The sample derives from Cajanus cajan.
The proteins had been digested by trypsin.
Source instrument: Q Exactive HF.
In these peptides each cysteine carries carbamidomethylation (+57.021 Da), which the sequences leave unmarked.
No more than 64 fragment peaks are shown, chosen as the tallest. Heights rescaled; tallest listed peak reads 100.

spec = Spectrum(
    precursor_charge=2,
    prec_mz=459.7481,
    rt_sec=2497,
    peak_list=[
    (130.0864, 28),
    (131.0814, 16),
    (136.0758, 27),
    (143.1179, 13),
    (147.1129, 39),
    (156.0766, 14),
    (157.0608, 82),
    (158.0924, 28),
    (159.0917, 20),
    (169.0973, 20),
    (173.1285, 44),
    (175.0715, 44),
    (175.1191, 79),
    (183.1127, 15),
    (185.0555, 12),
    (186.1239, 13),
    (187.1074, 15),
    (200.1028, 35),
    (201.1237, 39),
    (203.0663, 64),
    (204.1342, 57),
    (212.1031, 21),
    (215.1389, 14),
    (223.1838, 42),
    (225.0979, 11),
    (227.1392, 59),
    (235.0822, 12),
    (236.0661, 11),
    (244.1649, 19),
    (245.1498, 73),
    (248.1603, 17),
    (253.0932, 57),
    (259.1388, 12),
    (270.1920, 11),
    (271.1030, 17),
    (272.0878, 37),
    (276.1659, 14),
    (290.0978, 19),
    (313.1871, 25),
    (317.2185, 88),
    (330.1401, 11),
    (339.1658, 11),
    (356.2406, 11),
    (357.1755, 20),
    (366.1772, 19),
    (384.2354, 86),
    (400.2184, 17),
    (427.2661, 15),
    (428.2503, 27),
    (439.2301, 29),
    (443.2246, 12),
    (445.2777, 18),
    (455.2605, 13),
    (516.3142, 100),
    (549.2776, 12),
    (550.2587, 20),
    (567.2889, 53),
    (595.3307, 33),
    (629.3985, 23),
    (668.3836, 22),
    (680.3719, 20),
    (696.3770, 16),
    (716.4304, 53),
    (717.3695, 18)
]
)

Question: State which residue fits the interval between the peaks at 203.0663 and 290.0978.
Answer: Observed 87.0315, residue mass 87.0320, matched to serine (S).

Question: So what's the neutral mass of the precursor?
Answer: 917.482 Da, i.e. (m/z − 1.00728) × 2.

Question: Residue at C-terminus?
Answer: Residue: lysine (K).

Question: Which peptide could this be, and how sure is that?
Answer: SDSIGLAAGK, probability 0.99

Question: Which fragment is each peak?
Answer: y6 (516.3142), b2 (203.0663), y2 (204.1342), y8 (716.4304), a2 (175.0715), y1 (147.1129), b3-18 (272.0878), int. AAG (200.1028), y1-17 (130.0864), int. GLAA (313.1871), y7 (629.3985), b3 (290.0978), y2-17 (187.1074), y2-18 (186.1239), b2-18 (185.0555)

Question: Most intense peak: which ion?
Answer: The signal at m/z 516.3142 corresponds to y6, namely the last 6 residues (GLAAGK), charge 1+.

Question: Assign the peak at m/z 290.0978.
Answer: The ion observed at m/z 290.0978 is b3. It represents the first 3 residues (SDS), charge 1+.